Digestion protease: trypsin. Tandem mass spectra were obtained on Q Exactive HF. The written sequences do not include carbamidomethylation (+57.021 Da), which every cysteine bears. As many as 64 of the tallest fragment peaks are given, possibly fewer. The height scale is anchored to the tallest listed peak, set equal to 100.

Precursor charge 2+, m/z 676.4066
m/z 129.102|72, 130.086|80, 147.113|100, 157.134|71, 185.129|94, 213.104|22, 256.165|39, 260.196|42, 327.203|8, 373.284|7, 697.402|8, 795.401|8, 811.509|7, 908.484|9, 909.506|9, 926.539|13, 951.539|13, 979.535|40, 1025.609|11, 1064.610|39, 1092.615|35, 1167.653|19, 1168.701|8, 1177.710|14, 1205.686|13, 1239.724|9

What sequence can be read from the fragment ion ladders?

Precursor m/z 676.4066, charge 2+, neutral mass 1350.799 Da.

Start at 19.018 (water plus a proton) and follow the y series from the C-terminus:
y1 147.113: +128.095 = K
y2 260.196: +113.083 = L/I
y3 373.284: +113.088 = L/I
y? 811.509: +438.225 = an unresolved gap
y? 926.539: +115.030 = D
y? 1025.609: +99.070 = V
Interval from the last y ion to the full peptide (MH+): 326.20 = an unresolved gap

b series, reading in from the N-terminus, initial value a proton (1.007):
b2 185.129: +184.122 = possibly A + L/I
b3 256.165: +71.036 = A
b4 327.203: +71.038 = A
b? 697.402: +370.199 = an unresolved gap
b? 908.484: +211.082 = possibly N + P
b? 979.535: +71.051 = A
b? 1092.615: +113.080 = L/I
b? 1205.686: +113.071 = L/I
Delta (MH+ - H2O - last b): 128.11 = K

Across the two ladders, b 697.402 to the complement of y 811.509: 156.10 = R

Result: [184.122]AAVDR[211.082]ALLK, incomplete where a mass is shown. L is written for L/I.

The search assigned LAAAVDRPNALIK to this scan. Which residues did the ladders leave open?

The gap of 184.122 is LA, calculated 184.121.
The gap of 211.082 is PN, calculated 211.096.
Calculated mass 1350.798 Da; observed 1350.799 Da.

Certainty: 0.99
Assigned peaks: [(129.10, "y1-18"), (130.09, "y1-17"), (147.11, "y1"), (157.13, "a2"), (185.13, "b2"), (256.17, "b3"), (260.20, "y2"), (327.20, "b4"), (373.28, "y3"), (697.40, "b7"), (811.51, "y7"), (908.48, "b9"), (909.51, "y8-17"), (926.54, "y8"), (951.54, "a10"), (979.54, "b10"), (1025.61, "y9"), (1092.62, "b11"), (1177.71, "a12"), (1205.69, "b12")]